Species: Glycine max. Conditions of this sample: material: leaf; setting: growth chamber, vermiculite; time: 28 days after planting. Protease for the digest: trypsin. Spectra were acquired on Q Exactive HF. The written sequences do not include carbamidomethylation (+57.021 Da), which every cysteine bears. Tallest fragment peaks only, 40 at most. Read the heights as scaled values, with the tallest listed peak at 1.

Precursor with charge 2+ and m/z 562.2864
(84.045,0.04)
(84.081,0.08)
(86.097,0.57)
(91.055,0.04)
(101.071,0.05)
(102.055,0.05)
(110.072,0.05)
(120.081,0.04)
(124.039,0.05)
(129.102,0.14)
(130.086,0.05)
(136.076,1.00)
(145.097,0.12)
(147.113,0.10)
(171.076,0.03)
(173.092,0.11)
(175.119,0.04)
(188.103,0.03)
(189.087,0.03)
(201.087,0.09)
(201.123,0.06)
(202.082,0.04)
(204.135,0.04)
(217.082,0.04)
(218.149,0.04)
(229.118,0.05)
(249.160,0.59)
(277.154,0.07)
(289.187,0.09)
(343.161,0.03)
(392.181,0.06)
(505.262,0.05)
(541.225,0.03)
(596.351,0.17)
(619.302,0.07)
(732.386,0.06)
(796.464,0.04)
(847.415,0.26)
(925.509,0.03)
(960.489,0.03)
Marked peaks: y1 +K = 147.113; y2 +A = 218.149; y3 +A = 289.187; y7 = 732.386; y8 +D = 847.415; y9 +I = 960.489; b2 +YI = 277.154; b3 +D = 392.181; b4 +I = 505.262; b5 +N = 619.302; y1-H2O = 129.102; y1-NH3 = 130.086; y2-NH3 = 201.123; a2 = 249.160; internal-EA-CO = 173.092; internal-SE-CO = 189.087; internal-EA = 201.087; internal-NS = 202.082; internal-SE = 217.082; internal-ID = 229.118; internal-DIN = 343.161; E-H2O immonium = 84.045; K-NH3 immonium = 84.081; L/I immonium = 86.097; E immonium = 102.055; Y immonium = 136.076
Candidates, best first:
1. YIDINSEAAK, 99%
Mods: none | Calculated mass: 1122.5557 Da | Precursor error: +2.3 ppm | Share of listed intensity explained: 83% | Cleavages seen: 8 of 9 | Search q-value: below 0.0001 | Precursor neutral mass: 1122.558 Da